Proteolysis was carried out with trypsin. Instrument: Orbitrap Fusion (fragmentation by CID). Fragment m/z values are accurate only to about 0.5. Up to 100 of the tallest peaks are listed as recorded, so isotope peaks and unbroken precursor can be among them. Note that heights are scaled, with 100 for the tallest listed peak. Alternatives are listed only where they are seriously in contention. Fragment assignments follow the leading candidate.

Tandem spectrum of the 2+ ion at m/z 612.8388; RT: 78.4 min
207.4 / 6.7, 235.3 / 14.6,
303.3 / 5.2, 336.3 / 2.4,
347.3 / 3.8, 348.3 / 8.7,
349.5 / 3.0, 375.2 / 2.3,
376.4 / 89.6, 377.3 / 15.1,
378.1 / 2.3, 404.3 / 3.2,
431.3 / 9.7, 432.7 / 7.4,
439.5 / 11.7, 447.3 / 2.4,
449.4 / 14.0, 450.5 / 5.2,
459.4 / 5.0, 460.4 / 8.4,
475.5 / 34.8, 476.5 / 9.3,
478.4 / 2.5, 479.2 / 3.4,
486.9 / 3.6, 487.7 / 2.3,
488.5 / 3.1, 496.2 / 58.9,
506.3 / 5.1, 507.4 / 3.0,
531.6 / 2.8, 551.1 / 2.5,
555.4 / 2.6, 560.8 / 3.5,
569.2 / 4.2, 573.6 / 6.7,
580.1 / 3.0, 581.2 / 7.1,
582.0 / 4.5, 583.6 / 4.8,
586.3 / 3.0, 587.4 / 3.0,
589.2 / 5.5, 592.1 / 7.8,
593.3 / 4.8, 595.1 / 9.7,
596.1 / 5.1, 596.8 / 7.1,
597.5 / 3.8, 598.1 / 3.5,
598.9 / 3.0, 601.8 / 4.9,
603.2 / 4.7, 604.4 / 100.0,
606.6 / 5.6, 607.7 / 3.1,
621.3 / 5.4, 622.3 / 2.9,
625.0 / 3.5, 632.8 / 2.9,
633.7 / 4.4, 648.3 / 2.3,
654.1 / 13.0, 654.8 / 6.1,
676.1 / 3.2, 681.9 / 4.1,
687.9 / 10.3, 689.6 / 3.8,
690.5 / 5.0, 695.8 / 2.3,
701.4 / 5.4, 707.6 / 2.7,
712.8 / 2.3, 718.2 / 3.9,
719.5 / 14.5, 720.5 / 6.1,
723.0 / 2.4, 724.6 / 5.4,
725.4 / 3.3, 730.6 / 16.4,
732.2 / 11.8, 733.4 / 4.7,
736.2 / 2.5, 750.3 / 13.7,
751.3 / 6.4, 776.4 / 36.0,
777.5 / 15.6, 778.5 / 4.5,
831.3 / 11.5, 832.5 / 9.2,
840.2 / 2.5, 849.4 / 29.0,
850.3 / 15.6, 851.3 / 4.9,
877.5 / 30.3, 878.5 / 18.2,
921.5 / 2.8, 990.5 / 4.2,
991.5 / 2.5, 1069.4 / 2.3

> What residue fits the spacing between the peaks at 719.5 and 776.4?
The gap amounts to 56.9; the matching residue is glycine (G) at residue mass 57.0.

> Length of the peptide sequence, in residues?
Residues: 9.

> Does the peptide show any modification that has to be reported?
Yes, list a TMT 6/10/11-plex tag on K9.

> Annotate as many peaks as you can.
235.3: b2
348.3: b3
376.4: y1
377.3: y1 isotope
431.3: b4-H2O
439.5: y6++
449.4: b4
450.5: b4 isotope
475.5: y2
476.5: y2 isotope
496.2: y7++
506.3: b5
603.2: b6-H2O
621.3: b6
622.3: b6 isotope
701.4: y4-H2O
719.5: y4
720.5: y4 isotope
732.2: b7-H2O
733.4: b7-H2O isotope
750.3: b7
751.3: b7 isotope
776.4: y5
777.5: y5 isotope
831.3: b8-H2O
849.4: b8
850.3: b8 isotope
877.5: y6
878.5: y6 isotope
990.5: y7
991.5: y7 isotope

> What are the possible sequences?
YALTGDEVK[TMT6plex] (99%)

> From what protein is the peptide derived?
Small ribosomal subunit protein eS4 (Rps4x, P62702), residues 54 to 62 (not unique: other genes encoding it, 1).